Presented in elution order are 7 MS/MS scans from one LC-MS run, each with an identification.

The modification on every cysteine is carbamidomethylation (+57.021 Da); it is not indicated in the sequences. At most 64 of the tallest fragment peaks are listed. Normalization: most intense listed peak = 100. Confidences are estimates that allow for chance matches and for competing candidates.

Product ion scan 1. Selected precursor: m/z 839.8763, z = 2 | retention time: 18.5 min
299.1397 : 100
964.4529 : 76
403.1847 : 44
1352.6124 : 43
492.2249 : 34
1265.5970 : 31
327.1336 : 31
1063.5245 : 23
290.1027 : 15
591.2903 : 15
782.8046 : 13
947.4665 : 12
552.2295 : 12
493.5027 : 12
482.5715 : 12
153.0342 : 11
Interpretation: YYSSDVGSTQVCANK [high, 90%]
Chemical formula: C70H107N19O27S
Explained intensity: 73%
Labelled peaks:
299.1397: a2
964.4529: y9
1352.6124: y13
492.2249: y4
1265.5970: y12
327.1336: b2
1063.5245: y10
591.2903: y5

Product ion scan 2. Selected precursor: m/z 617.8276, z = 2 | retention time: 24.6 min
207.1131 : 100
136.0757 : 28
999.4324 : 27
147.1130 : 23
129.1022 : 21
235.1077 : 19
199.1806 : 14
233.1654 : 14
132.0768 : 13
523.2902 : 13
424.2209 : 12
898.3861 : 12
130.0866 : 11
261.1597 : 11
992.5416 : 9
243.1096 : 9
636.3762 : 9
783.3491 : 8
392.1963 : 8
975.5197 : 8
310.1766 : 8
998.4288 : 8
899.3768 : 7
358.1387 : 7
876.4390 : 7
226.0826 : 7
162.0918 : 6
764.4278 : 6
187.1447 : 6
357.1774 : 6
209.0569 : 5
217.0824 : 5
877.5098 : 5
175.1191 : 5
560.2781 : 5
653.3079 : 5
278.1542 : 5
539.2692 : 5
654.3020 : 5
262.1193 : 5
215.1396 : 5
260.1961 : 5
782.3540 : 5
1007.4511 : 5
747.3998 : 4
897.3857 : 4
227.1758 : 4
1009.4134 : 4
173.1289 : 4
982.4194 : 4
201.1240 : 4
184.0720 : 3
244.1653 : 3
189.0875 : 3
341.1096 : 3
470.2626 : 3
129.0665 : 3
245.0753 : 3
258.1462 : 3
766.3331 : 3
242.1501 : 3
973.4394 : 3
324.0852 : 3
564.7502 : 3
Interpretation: NQDLQIVNYK [very high, 99%]
Chemical formula: C54H87N15O18
Explained intensity: 33%
Labelled peaks:
136.0757: imm(Y)
147.1130: y1
129.1022: y1-H2O
523.2902: y4
424.2209: y3
130.0866: y1-NH3
992.5416: y8
243.1096: b2
636.3762: y5
975.5197: y8-NH3
310.1766: y2
358.1387: b3
226.0826: b2-NH3
764.4278: y6
357.1774: int. QDL
877.5098: y7
747.3998: y6-NH3
341.1096: b3-NH3
470.2626: int. DLQI
Likely also present: SFTDENFNMK, 2+, precursor 616.77. Ions: b2 235.1077, y2 278.1542, y3 392.1963, y4 539.2692, y5 653.3079, y6 782.3540, y7 897.3857, y8 998.4288

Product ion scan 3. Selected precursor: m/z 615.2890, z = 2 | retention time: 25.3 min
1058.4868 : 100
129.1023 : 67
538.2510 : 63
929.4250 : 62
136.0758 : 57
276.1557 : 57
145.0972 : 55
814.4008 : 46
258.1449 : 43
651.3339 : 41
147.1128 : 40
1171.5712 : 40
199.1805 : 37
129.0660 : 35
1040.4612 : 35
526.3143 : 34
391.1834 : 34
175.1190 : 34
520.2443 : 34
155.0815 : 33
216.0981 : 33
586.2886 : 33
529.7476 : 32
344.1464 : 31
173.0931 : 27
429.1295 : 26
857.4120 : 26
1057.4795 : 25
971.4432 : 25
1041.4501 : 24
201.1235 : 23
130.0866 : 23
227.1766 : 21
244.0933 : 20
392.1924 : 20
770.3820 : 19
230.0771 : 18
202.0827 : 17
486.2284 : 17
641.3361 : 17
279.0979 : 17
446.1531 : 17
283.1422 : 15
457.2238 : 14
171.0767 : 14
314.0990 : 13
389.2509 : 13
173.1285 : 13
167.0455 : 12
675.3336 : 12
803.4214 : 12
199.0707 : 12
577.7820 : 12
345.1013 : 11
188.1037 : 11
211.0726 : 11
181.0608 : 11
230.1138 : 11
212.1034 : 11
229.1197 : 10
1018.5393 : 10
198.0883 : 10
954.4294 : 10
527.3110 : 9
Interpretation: ATQDYLFDEK [very high, 99%]
Chemical formula: C55H80N12O20
Explained intensity: 48%
Labelled peaks:
129.1023: y1-H2O
538.2510: y4
929.4250: y7
136.0758: imm(Y)
276.1557: y2
145.0972: a2
814.4008: y6
258.1449: y2-H2O
651.3339: y5
147.1128: y1
1040.4612: y8-NH3
391.1834: y3
520.2443: y4-H2O
155.0815: b2-H2O
173.0931: b2
1057.4795: y8
130.0866: y1-NH3
244.0933: int. QD
279.0979: int. DY
283.1422: b3-H2O
230.1138: int. TQ
212.1034: int. TQ-H2O
954.4294: b8
Likely also present: TNDDLLLSNSEDHTIR, 3+, precursor 614.97. Ions: y1 175.1190, b2 216.0981, y3 389.2509, b4 446.1531, y5 641.3361, y6 770.3820, y7 857.4120, y9 1058.4868, y10 1171.5712

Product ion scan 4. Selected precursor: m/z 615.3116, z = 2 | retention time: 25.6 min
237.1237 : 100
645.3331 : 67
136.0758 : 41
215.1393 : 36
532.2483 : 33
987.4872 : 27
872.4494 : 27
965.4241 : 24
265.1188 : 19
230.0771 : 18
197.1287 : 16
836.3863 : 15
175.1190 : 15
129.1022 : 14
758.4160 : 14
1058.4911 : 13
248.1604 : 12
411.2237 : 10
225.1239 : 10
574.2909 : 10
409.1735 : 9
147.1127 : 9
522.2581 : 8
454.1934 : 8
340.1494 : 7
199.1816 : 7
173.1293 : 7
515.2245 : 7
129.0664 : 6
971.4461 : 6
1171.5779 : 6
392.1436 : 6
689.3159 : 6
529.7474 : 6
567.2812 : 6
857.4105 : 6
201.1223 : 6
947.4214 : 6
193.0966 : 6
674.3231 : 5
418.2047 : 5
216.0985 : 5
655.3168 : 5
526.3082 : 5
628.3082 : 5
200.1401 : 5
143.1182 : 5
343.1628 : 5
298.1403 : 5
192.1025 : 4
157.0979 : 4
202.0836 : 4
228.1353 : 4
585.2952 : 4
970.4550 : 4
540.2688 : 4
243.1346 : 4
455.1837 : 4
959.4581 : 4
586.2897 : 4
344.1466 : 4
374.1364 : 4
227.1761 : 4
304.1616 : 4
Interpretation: ELDNILNNER [very high, 99%]
Chemical formula: C50H84N16O20
Explained intensity: 34%
Labelled peaks:
645.3331: y5
215.1393: a2
532.2483: y4
987.4872: y8
175.1190: y1
758.4160: y6
225.1239: b2-H2O
454.1934: b4-H2O
340.1494: b3-H2O
515.2245: y4-NH3
567.2812: b5-H2O
418.2047: y3
628.3082: y5-NH3
343.1628: int. LDN
970.4550: y8-NH3
243.1346: b2
304.1616: y2
Likely also present: TYEFDYYTK, 2+, precursor 615.27. Ions: y1 147.1127, y2 248.1604, b2 265.1188, y3 411.2237, y4 574.2909, y5 689.3159, y6 836.3863, y7 965.4241

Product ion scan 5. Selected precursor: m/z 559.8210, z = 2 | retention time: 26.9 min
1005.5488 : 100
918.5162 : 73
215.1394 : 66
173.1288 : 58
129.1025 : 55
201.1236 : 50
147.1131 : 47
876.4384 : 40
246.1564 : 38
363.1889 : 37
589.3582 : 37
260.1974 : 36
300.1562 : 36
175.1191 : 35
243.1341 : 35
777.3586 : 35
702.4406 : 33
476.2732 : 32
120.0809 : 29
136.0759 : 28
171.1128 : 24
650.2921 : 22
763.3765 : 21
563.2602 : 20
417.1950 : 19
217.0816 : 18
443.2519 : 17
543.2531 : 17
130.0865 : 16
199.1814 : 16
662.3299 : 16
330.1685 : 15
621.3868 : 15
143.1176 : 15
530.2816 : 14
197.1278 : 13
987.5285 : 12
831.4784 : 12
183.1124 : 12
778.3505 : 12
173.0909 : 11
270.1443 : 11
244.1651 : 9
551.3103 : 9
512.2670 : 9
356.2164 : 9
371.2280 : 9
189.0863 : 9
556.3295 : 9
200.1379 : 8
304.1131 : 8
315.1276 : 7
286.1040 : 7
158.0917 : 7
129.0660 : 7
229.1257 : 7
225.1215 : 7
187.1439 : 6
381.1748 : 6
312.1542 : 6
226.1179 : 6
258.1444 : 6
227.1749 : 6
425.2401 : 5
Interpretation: ISSEILLSEK [very high, 99%]
Chemical formula: C49H87N11O18
Explained intensity: 61%
Labelled peaks:
1005.5488: y9
918.5162: y8
215.1394: int. EI-CO
173.1288: a2
129.1025: y1-H2O
201.1236: b2
147.1131: y1
363.1889: y3
589.3582: y5
243.1341: int. EI
702.4406: y6
476.2732: y4
417.1950: b4
217.0816: int. SE
443.2519: int. SEIL
130.0865: y1-NH3
199.1814: int. IL-CO
330.1685: int. SEI
530.2816: b5
987.5285: y9-H2O
831.4784: y7
183.1124: b2-H2O
270.1443: b3-H2O
551.3103: precursor-NH3²⁺
512.2670: b5-H2O
356.2164: int. EIL
189.0863: int. SE-CO
304.1131: int. SSE
286.1040: int. SSE-H2O
312.1542: int. SEI-H2O
258.1444: y2-H2O
227.1749: int. IL

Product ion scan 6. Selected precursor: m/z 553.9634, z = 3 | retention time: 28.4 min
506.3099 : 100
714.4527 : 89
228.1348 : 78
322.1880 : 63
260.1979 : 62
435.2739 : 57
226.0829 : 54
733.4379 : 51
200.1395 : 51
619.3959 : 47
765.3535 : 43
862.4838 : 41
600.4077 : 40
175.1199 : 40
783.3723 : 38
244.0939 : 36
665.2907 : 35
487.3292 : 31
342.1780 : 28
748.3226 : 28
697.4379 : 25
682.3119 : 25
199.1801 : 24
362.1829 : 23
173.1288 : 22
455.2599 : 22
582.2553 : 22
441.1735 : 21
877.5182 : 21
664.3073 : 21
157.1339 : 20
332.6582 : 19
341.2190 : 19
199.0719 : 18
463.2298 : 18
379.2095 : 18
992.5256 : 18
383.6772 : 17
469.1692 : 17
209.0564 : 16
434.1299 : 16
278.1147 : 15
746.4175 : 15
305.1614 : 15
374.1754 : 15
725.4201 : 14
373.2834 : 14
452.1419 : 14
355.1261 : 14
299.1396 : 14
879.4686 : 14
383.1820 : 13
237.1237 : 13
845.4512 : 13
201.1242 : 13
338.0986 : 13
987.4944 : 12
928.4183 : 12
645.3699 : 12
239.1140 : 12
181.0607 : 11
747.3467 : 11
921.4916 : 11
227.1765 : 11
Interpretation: QIHTSDTYNLNILK [very high, 99%]
Chemical formula: C73H118N20O24
Explained intensity: 38%
Labelled peaks:
714.4527: y6
260.1979: y2
765.3535: b7-H2O
600.4077: y5
783.3723: b7
665.2907: b6-NH3
487.3292: y4
342.1780: int. NLN
697.4379: y6-NH3
682.3119: b6
362.1829: b3-NH3
455.2599: int. NLNI
441.1735: int. HTSD
877.5182: y7
664.3073: b6-H2O
332.6582: b6-H2O²⁺
341.2190: int. LNI
463.2298: b4-NH3
379.2095: b3
383.6772: b7-NH3²⁺
373.2834: y3
383.1820: b7-H2O²⁺
928.4183: b8-H2O

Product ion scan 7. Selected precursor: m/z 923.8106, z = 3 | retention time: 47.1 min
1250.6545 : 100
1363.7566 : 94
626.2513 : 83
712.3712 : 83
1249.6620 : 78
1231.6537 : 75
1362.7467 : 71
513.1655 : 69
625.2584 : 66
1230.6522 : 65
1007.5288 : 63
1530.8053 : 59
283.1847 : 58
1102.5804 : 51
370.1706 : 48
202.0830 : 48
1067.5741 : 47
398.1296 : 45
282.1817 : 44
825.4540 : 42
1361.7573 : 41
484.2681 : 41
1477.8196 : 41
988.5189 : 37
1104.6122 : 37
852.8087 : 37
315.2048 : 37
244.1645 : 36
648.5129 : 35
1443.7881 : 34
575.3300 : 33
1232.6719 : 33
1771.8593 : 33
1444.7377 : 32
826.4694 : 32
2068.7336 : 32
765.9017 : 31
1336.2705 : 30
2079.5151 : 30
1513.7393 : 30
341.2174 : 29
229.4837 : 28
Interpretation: EGNDNLILEQLSNVYEIIHSNNLK [high, 90%]
Chemical formula: C120H193N33O42
Explained intensity: 39%
Labelled peaks:
626.2513: b6-NH3
712.3712: y6
1231.6537: y10 13C
513.1655: b5-NH3
625.2584: b6-H2O
1230.6522: y10
1007.5288: y17²⁺
1530.8053: y13
1067.5741: y9
398.1296: b4-H2O
825.4540: y7
765.9017: y13²⁺
1513.7393: y13-NH3
341.2174: int. NLI

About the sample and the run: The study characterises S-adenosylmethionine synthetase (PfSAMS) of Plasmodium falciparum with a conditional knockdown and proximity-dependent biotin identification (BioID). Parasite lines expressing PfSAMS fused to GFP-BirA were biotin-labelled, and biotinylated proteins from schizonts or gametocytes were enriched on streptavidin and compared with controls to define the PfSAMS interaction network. Recorded for this sample: organism: Plasmodium falciparum; strain: NF54; extract: streptavidin pull-down of biotinylated proteins; method: nanoLC-MS/MS Orbitrap Exploris 480 DDA positive mode. The proteins had been digested by trypsin. Ions fragmented via HCD.